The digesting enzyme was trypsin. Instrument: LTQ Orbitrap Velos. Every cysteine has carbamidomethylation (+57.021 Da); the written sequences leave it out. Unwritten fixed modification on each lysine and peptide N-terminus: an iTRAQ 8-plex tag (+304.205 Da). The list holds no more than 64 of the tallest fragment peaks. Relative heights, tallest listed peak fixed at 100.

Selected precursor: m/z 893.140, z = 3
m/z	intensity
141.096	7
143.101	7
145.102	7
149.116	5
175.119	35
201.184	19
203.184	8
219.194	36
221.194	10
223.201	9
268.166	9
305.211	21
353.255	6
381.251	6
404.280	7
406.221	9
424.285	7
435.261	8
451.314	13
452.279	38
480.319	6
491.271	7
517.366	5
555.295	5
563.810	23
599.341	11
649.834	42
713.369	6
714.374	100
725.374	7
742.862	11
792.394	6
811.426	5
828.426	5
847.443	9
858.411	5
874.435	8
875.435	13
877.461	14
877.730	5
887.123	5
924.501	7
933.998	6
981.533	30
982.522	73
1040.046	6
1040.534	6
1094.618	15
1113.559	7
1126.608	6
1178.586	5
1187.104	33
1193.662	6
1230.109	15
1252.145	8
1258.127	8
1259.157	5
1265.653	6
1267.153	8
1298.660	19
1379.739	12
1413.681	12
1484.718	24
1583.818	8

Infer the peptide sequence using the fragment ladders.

The precursor sits at m/z 893.140 with charge 3+, so the neutral mass is 2676.398 Da.

y series, C-terminal end first, starting from the mass of water plus a proton (19.018):
y1 175.119: +156.101 = R
y? 1126.608: +951.489 = a gap, not read here
y? 1298.660: +172.052 = a gap that fits D + G (order open)
y? 1413.681: +115.021 = D
y? 1484.718: +71.037 = A
The last y ion falls 1192.69 short of MH+, which corresponds to a gap, not read here

Beginning at a proton (1.007), read the b ions from the N-terminus:
b1 452.279: +451.272 = F with the terminal +304.21
b2 599.341: +147.062 = F
b3 714.374: +115.033 = D
b4 811.426: +97.052 = P
b5 924.501: +113.075 = L/I
b6 981.533: +57.032 = G
b7 1094.618: +113.085 = L/I
b? 1379.739: +285.121 = a gap, not read here

Between the cleavages of b 1094.618 and y 1484.718, by the precursor mass: 99.08 = V

Sequence with mass gaps: FFDPLGLVAD[172.052][951.489]R. Each L may be isoleucine.

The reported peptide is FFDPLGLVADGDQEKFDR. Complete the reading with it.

172.052 = GD (calculated 172.048)
951.489 = QEK[iTRAQ8plex]FD (calculated 951.497)
Its calculated mass is 2676.401 Da, and the precursor gives 2676.398.

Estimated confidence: very high
Matched peaks:
- 714.374: b3
- 982.522: y15^2
- 649.834: y8^2
- 452.279: b1
- 175.119: y1
- 981.533: b6
- 1484.718: y10
- 563.810: y6^2
- 305.211: whole tag
- 1298.660: y8
- 1094.618: b7
- 877.461: y13^2
- 1413.681: y9
- 1379.739: b10
- 599.341: b2
- 742.862: y10^2
- 268.166: PLG internal
- 1583.818: y11
- 1252.145: b17^2
- 435.261: y4^2
- 491.271: y5-NH3^2
- 924.501: b5
- 1113.559: y17^2
- 424.285: a1
- 1126.608: y6
- 381.251: PLGL internal
- 480.319: PLGLV internal
- 933.998: y14^2
- 1040.046: y16^2
- 792.394: y11^2
- 887.123: prec-H2O^3
- 555.295: y6-NH3^2
- 811.426: b4